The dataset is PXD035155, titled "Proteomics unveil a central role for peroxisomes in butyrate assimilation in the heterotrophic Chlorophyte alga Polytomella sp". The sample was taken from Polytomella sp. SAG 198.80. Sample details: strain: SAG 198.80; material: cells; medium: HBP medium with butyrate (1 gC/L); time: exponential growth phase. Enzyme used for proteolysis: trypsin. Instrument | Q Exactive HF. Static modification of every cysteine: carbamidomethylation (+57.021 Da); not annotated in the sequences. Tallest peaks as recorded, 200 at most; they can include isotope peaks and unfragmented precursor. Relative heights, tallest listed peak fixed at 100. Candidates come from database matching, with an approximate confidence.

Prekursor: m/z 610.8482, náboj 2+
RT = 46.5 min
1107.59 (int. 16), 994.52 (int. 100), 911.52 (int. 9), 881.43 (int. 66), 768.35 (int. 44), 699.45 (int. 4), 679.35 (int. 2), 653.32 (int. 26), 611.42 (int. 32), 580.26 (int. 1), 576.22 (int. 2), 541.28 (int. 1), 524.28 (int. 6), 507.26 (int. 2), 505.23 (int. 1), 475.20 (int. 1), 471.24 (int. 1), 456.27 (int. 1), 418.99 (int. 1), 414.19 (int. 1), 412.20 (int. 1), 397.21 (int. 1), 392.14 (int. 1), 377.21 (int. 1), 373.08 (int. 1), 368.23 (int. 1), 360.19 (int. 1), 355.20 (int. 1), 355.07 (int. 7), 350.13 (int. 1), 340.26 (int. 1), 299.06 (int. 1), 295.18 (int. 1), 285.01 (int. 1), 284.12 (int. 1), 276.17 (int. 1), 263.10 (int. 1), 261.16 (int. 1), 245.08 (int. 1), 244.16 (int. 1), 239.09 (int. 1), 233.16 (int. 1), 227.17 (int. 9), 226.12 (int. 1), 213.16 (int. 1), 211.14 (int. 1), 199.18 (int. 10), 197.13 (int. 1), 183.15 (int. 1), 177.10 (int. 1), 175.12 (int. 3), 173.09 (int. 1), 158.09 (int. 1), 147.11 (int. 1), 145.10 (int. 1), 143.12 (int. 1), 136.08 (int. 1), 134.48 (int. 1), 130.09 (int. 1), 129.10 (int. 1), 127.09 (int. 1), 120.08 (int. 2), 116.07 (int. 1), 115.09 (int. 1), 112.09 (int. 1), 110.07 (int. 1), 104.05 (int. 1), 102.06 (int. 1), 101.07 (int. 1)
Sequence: ILILDEFTTR
Estimated probability: 0.99
PTMs: none | Chemical formula: C56H93N13O17 | Precursor error: +0.5 ppm | Bonds covered: 9 of 9 | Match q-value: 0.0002 | Residues the ladder does not order: none
Explained peaks: [(102.06, "immonium E"), (112.09, "immonium R-NH3"), (120.08, "immonium F"), (158.09, "y1-NH3+"), (175.12, "y1+"), (199.18, "a2+"), (227.17, "b2+"), (245.08, "internal DE"), (276.17, "y2+"), (340.26, "b3+"), (360.19, "y3-NH3+"), (377.21, "y3+"), (392.14, "internal DEF"), (471.24, "internal ILDE"), (505.23, "internal LDEF"), (507.26, "y4-NH3+"), (524.28, "y4+"), (653.32, "y5+"), (768.35, "y6+"), (881.43, "y7+"), (994.52, "y8+"), (1107.59, "y9+")]